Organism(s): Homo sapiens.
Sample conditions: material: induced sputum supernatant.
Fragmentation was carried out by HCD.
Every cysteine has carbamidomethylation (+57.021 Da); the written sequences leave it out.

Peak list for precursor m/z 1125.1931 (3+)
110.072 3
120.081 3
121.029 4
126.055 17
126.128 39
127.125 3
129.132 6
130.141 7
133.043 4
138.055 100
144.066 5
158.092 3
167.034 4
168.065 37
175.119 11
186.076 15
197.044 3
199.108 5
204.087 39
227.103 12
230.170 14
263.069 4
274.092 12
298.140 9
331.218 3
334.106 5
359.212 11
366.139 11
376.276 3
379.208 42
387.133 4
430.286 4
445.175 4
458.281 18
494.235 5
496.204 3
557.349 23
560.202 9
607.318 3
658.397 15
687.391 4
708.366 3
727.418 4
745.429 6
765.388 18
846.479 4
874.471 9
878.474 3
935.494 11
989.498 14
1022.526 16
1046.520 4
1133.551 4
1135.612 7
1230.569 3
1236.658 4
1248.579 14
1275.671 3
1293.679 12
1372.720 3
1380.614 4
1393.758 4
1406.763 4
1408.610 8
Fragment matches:
175.12 y1 +R
379.21 y3 +GF
494.24 y4 +D
607.32 y5 +L
708.37 y6 +T
765.39 y7 +G
878.47 y8 +I
935.49 y9 +G
1022.53 y10 +S
1135.61 y11 +L
1236.66 y12 +T
1293.68 y13 +G
1406.76 y14 +L
158.09 y1-NH3
1275.67 y13-H2O
298.14 internal-PEA
334.11 internal-AM(ox)D
387.13 internal-CPE
445.18 internal-PEAM(ox)
560.20 internal-PEAM(ox)D
120.08 immonium F
133.04 immonium C(cam)
Match: TKEVVTSEDGSDCPEAM(ox)DLGTLSGIGTLDGFR
Match confidence: fairly confident
Elemental formula: C139H225N37O56S2 | Theoretical neutral mass: 3372.5337 Da | Error: +7.0 ppm | Share of listed intensity explained: 27% | Backbone bonds with an ion: 13 of 31 | Source protein: Fibrinogen alpha chain (FGA, P02671) | Protein's organism: Homo sapiens | Precursor neutral mass: 3372.557 Da